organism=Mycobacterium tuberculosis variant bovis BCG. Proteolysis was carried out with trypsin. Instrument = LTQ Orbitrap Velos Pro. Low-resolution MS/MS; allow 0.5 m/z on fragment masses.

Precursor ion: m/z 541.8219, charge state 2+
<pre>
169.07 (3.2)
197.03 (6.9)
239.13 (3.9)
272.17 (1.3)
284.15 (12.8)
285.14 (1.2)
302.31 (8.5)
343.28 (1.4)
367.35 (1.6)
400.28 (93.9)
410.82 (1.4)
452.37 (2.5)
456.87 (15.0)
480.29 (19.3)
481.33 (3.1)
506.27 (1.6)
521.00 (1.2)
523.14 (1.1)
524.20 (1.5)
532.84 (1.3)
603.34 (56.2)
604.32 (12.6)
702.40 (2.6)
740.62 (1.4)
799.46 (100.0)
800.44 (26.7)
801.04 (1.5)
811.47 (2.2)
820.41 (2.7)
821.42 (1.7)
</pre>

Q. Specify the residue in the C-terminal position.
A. R = arginine.

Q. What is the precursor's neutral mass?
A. Take the m/z, subtract 1.00728, multiply what remains by 2, and you get 1081.629 Da.

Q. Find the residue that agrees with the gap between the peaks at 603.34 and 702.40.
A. The residue matching the gap of 99.06 is valine (V), residue mass 99.07.

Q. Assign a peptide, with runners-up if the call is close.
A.
1. LGIPVPYAPR: 99%

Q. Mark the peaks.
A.
272.17,y2
284.15,b3
302.31,y5++
400.28,y7++
452.37,a5
456.87,y8++
480.29,b5
481.33,b5 isotope
506.27,y4
603.34,y5
604.32,y5 isotope
702.40,y6
799.46,y7
800.44,y7 isotope
811.47,b8

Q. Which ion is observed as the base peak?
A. Ion: y7. m/z: 799.46. Corresponds to the last 7 residues (PVPYAPR), charge 1+.